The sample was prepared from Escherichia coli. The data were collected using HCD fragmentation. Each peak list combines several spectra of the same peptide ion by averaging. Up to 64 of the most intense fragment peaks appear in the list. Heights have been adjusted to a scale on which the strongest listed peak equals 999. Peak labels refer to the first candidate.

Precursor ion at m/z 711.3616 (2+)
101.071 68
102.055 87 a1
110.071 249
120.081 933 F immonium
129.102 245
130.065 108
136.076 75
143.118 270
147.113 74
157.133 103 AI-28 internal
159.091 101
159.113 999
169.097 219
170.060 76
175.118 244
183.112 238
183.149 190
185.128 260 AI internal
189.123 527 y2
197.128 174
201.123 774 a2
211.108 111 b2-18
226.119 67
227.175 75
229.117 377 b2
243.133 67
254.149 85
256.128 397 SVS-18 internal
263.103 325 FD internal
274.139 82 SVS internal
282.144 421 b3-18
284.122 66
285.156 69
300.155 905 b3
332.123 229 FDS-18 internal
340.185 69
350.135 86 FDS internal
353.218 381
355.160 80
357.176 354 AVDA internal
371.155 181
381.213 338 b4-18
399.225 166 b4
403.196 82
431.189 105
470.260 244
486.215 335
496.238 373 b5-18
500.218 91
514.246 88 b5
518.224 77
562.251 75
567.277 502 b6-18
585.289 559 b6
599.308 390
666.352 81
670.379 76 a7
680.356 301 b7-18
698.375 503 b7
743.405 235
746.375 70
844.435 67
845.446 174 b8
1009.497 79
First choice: EVAVDAIFDSVSVA
Confidence in the match: 0.99
PTMs: none | Monoisotopic mass: 1420.7086 Da | Intensity explained: 59% | Cleavages seen: 8 of 13 | Residues whose order the peaks leave open: E1-V2, D9-S12, V13-A14